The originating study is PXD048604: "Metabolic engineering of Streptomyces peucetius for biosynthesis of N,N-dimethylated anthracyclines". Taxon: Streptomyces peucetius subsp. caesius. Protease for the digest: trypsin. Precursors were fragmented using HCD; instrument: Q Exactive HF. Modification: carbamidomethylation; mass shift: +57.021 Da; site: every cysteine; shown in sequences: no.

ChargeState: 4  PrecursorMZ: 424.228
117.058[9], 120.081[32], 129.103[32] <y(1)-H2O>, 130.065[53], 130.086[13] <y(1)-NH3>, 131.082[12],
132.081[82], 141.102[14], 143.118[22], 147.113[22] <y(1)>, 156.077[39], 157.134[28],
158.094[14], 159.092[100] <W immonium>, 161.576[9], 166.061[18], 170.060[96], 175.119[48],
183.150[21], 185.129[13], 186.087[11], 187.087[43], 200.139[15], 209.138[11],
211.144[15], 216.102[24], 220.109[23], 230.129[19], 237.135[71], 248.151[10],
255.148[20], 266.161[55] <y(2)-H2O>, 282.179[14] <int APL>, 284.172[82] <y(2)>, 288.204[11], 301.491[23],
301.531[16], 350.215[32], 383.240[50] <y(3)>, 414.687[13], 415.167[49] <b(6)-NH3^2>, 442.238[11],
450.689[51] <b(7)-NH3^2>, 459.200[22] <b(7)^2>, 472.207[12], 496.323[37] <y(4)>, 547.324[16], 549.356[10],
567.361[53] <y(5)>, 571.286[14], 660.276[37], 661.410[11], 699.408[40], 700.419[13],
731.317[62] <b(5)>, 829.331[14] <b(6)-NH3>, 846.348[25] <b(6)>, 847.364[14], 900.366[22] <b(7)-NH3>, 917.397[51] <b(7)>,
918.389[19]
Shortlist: {"WCDRLDAPLAIVHK": "99%"}
Modifications: only the fixed ones
Theoretical neutral mass: 1692.8770 Da
Bond coverage: 8 of 13
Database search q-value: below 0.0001
Protein's organism: Streptomyces peucetius
Order not shown by the fragments: W1-L5, P8-L9